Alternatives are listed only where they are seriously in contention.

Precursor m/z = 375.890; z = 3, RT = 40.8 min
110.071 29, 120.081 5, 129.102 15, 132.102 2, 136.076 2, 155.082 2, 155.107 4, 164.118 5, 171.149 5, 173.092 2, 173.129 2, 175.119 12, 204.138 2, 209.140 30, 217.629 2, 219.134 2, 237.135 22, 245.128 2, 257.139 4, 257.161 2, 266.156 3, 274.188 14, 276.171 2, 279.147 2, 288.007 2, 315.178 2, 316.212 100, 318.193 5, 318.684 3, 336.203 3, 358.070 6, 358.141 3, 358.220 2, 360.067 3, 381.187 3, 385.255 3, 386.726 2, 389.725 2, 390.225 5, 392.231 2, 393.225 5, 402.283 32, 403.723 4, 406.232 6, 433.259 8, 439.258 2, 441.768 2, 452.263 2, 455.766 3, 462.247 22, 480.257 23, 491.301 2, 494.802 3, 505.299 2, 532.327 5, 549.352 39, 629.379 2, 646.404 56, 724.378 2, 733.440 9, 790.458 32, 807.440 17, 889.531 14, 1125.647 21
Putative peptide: HVVGSPFKVR (secure)
Modifications: none; Cleavages seen: 9 of 9; Protein's organism: Homo sapiens; Precursor neutral mass: 1124.648 Da; Order not shown by the fragments: none
Ion assignments:
110.071 Imm-H
120.081 Imm-F
175.119 y(1)
209.140 a(2)
237.135 b(2)
245.128 int(PF)
257.161 y(2)-NH3
274.188 y(2)
276.171 int(FK)
318.193 b(3)-H2O
336.203 b(3)
358.220 y(6)-H2O 2+
385.255 y(3)-NH3
386.726 y(7)-H2O 2+
393.225 b(4)
402.283 y(3)
452.263 a(5)
462.247 b(5)-H2O
480.257 b(5)
494.802 y(9) 2+
532.327 y(4)-NH3
549.352 y(4)
629.379 y(5)-NH3
646.404 y(5)
724.378 b(7)
733.440 y(6)
790.458 y(7)
889.531 y(8)
1125.647 precursor

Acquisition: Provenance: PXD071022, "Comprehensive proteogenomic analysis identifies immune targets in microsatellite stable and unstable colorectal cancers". Sample species: Homo sapiens. Experimental condition: material: primary tumor tissue (colon); clinical group: colorectal adenocarcinoma; extract: HLA class I peptides (W6/32 immunoprecipitation). Protease: none. Measurements were performed with Orbitrap Ascend as the instrument.